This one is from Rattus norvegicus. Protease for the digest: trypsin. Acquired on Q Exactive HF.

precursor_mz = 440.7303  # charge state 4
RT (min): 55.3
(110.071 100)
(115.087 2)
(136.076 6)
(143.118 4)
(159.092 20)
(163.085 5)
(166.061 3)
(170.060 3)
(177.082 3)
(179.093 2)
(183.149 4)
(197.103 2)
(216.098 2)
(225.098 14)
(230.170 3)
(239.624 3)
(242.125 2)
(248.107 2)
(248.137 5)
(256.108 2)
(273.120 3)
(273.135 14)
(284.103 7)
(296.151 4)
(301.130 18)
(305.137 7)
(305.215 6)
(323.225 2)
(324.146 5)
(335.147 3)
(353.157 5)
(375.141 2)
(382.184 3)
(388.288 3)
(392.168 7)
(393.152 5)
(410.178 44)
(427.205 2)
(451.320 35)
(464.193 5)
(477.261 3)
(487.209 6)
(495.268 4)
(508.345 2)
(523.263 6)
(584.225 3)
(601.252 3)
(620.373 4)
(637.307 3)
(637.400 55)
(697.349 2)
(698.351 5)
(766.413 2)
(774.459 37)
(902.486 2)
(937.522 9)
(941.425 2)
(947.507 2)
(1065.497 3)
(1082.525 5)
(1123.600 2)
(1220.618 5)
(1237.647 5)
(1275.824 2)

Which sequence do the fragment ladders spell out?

For the precursor at m/z 440.7303 in charge state 4+, the neutral mass is 1758.892 Da.

y ladder (C-terminus first), start = water + proton (19.018):
y1 451.320: +432.302 = K(+304.21)
y2 637.400: +186.080 = W
y3 774.459: +137.059 = H
y4 937.522: +163.063 = Y
y5 1123.600: +186.078 = W
y6 1237.647: +114.047 = N
Gap from the last y ion to MH+: 522.25 = an open gap

Series: b; read from: N-terminus; start: a proton (1.007):
b2 225.098: +224.091 = possibly H + S
b3 353.157: +128.059 = Q
b4 410.178: +57.021 = G
b5 523.263: +113.085 = L/I
b6 637.307: +114.044 = N

Reading, N- to C-terminus: (224.091 Da)QGLNWYHWK[TMTpro] (unresolved stretches are given as masses). Mass does not tell L from I, so L stands for either.

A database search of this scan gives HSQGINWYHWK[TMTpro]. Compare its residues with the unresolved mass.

224.091 Da is HS, whose residues add up to 224.091.
Total: 1758.892 Da calculated, 1758.892 Da from the precursor.

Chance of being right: 0.99
Assignments: y1 +K[TMTpro] at 451.320, y2 +W at 637.400, y3 +H at 774.459, y4 +Y at 937.522, y5 +W at 1123.600, y6 +N at 1237.647, b2 +HS at 225.098, b3 +Q at 353.157, b3^2 at 177.082, b4 +G at 410.178, b5 +I at 523.263, b6 +N at 637.307, y2-NH3 at 620.373, y6-NH3 at 1220.618, b3-H2O at 335.147, b4-H2O at 392.168, b4-NH3 at 393.152, a2 at 197.103, a4 at 382.184, a5 at 495.268, internal SQ at 216.098, internal SQG at 273.120, internal NW-CO at 273.135, internal HW-CO at 296.151, internal NW at 301.130, internal HW at 324.146, internal NWY at 464.193, internal WYH at 487.209, internal NWYH at 601.252, immonium H at 110.071, immonium Y at 136.076, immonium W at 159.092, whole tag at 305.215